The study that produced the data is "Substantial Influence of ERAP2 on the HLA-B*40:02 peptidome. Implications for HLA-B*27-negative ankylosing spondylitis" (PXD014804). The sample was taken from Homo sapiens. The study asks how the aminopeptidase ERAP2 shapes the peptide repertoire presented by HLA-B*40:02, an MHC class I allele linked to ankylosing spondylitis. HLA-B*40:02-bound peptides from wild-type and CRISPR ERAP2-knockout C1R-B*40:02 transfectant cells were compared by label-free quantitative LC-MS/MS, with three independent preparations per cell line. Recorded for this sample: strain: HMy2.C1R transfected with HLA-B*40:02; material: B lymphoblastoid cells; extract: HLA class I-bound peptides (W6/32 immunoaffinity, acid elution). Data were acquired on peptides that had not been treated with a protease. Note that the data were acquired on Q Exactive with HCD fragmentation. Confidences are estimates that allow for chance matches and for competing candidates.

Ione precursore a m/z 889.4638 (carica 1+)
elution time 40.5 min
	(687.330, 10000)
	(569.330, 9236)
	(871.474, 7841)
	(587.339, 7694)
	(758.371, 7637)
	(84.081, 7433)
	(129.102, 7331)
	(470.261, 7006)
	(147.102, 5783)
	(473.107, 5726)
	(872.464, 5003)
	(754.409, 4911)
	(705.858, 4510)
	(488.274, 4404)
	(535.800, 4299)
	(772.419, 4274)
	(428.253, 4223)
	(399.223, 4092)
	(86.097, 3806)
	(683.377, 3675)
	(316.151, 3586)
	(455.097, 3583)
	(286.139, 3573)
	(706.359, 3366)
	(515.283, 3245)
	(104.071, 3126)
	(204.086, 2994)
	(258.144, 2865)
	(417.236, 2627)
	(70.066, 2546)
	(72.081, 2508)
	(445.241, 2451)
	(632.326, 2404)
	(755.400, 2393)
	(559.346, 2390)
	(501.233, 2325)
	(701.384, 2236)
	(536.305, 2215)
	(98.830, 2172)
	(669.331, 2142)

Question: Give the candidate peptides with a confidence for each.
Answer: KEGLSGDAL - high, 99%

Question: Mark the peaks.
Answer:
y(7)+	632.326
b(2)+	258.144
b(4)+	428.253
b(5)+	515.283
b(7)+	687.330
b(8)+	758.371
b(7)-H2O+	669.331
imm. K-NH3	84.081
imm. L/I	86.097

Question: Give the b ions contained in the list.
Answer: b2, b4, b5, b7 and b8.